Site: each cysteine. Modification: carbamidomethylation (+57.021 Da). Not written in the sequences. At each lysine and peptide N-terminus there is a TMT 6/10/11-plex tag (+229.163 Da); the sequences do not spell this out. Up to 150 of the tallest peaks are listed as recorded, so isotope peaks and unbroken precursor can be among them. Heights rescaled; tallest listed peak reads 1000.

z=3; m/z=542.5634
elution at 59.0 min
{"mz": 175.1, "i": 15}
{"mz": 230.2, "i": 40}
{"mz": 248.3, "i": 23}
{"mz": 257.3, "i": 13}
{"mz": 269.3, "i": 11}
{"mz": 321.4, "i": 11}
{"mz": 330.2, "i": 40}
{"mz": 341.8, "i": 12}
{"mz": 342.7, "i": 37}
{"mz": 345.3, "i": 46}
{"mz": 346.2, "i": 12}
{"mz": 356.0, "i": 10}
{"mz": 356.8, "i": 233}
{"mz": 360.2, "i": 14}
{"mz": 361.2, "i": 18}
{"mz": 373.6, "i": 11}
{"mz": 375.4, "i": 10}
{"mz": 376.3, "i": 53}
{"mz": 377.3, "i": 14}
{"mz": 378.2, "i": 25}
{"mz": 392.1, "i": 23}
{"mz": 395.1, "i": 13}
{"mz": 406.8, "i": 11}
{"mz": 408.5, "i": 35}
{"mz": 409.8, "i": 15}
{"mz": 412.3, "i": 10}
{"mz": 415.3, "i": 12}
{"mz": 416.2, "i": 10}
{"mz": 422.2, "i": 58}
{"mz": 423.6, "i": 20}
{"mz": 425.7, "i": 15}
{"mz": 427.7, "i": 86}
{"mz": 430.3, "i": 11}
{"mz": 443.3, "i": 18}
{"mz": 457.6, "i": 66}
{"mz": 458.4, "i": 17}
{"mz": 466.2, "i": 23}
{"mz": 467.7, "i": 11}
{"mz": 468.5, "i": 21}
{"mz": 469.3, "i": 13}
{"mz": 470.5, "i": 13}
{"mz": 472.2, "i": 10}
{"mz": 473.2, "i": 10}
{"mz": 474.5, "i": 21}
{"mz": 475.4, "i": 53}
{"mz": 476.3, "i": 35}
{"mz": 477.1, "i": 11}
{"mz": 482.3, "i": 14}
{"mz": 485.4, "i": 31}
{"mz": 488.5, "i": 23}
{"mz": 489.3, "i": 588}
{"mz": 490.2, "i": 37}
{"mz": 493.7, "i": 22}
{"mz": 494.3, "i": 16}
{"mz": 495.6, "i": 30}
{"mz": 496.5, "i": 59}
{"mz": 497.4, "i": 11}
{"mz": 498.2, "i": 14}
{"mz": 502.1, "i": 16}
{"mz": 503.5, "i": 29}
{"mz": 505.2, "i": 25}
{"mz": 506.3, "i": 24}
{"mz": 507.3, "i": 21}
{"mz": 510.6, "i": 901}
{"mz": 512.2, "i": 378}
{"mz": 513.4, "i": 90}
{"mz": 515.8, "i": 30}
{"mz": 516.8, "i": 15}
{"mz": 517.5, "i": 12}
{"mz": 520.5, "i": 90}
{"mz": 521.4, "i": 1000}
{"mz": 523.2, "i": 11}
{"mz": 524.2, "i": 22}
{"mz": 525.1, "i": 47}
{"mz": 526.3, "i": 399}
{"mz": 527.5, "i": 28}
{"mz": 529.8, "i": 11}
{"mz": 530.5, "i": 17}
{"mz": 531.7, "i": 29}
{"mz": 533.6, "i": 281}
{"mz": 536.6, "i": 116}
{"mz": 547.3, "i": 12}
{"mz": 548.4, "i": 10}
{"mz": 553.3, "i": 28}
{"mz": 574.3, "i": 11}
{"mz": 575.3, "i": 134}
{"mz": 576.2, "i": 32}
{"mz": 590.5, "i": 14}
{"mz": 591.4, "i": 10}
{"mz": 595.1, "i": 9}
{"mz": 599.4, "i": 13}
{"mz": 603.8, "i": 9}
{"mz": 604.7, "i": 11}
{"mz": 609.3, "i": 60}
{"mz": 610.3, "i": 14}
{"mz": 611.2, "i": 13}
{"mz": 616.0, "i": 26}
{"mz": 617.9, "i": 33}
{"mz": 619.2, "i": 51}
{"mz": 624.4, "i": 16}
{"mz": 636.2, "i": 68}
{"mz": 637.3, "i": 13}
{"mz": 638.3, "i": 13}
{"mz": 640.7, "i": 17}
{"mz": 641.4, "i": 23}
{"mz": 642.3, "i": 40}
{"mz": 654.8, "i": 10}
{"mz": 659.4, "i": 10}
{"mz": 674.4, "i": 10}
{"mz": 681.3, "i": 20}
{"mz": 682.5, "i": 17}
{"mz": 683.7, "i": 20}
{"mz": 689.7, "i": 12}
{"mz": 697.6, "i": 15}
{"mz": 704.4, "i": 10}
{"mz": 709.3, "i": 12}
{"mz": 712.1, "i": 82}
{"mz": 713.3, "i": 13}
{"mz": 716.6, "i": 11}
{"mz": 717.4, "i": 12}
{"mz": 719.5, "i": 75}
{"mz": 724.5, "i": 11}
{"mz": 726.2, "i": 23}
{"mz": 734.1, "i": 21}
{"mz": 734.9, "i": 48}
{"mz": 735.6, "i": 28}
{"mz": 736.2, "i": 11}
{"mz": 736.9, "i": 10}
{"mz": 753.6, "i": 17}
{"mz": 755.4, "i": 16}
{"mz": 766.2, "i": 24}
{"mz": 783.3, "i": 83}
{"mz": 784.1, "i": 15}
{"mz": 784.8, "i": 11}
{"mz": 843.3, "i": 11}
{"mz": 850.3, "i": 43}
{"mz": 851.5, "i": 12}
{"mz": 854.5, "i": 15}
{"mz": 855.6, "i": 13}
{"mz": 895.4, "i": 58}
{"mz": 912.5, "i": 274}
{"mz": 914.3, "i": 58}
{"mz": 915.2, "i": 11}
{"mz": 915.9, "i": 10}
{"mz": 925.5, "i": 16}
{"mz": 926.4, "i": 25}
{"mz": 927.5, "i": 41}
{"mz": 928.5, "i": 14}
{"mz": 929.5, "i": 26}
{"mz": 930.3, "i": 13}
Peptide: N(deam)MVHMM(ox)DECGR
Estimated confidence: 98%
Chemical formula: C60[13C]4H105N18[15N]O22S4; Error: +0.9 ppm; Intensity explained: 30%; Cleavages seen: 6 of 10; Source protein: NAD(P) transhydrogenase, mitochondrial (PAPYR_8461, B0F474); Protein's organism: Paratrimastix pyriformis; Stretches of unproven order: M2-V3, E8-R11
Peak identities:
  521.4 y4
  636.2 y5 +D
  783.3 y6 +M(ox)
  914.3 y7 +M
  457.6 y7(2+)
  526.3 y8(2+) +H
  345.3 b1 +N(deam)
  575.3 b3 +MV
  356.8 b4(2+) +H
  553.3 b7(2+) +MM(ox)D
  536.6 precursor-18(3+)
  576.2 b3+i
  637.3 y5+i
  784.1 y6+i
  915.2 y7+i

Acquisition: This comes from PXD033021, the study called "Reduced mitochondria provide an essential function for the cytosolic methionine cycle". The sample derives from Paratrimastix pyriformis. Conditions of this sample: material: cells; tmt channels: differential centrifugation subcellular fractions (LOPIT). The peptides come from proteins digested with trypsin. Instrument used: Orbitrap Fusion. Fragmentation used: CID. Expect fragment mass errors of up to 0.5 m/z.